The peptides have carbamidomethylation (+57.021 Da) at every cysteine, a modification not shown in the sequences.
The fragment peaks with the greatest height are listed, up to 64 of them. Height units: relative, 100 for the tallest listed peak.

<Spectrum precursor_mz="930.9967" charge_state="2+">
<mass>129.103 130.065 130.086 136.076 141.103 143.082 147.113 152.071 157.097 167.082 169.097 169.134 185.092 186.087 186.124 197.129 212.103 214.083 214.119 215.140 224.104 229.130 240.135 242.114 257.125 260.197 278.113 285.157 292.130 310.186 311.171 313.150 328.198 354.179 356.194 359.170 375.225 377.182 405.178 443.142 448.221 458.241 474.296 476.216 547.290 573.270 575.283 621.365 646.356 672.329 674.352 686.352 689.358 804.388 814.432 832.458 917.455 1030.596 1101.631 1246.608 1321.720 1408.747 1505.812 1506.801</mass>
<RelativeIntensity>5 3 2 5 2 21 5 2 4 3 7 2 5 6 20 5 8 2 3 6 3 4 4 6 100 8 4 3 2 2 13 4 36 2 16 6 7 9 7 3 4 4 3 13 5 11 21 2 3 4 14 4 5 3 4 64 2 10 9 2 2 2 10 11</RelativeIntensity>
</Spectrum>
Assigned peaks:
b3+: 257.13
y7+: 832.46
a4+: 328.20
b2+: 143.08
internal-PSGYAV: 575.28
internal-NV-CO: 186.12
b4+: 356.19
internal-NVP: 311.17
internal-NFVD: 476.22
internal-PNFVD: 573.27
y9+: 1030.60
y14+: 1505.81
y10+: 1101.63
internal-PN: 212.10
y2+: 260.20
internal-PSGY: 405.18
y3+: 375.23
internal-PSG: 242.11
internal-PNF: 359.17
internal-AN: 186.09
y1+: 147.11
internal-PS: 185.09
internal-VP: 197.13
imm Y: 136.08
y1-H2O+: 129.10
a3+: 229.13
internal-PNFVDL: 686.35
internal-PS-CO: 157.10
internal-VPNF: 458.24
internal-ANV: 285.16
internal-NV: 214.12
internal-PSG-H2O: 224.10
y4+: 474.30
internal-PS-H2O: 167.08
internal-VP-CO: 169.13
y5+: 621.37
y1-NH3+: 130.09
internal-GYA: 292.13
y12+: 1321.72
y13+: 1408.75
Proposed peptide: AANVPSGYAVVPNFVDLK
Estimated confidence: almost certain, 99%
Other candidates: -
PTMs: none
Error: +0.4 ppm
Bond coverage: 13 of 17
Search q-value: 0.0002
Residues whose order the peaks leave open: G7-Y8, P12-N13

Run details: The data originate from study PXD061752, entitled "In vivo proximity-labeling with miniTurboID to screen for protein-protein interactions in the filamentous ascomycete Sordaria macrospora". Organism of origin: Sordaria macrospora. Digestion protease: trypsin. Tandem mass spectra were obtained on Q Exactive HF. These are deconvoluted peaks, so an ion of higher charge, the precursor included, can appear at its 1+ m/z.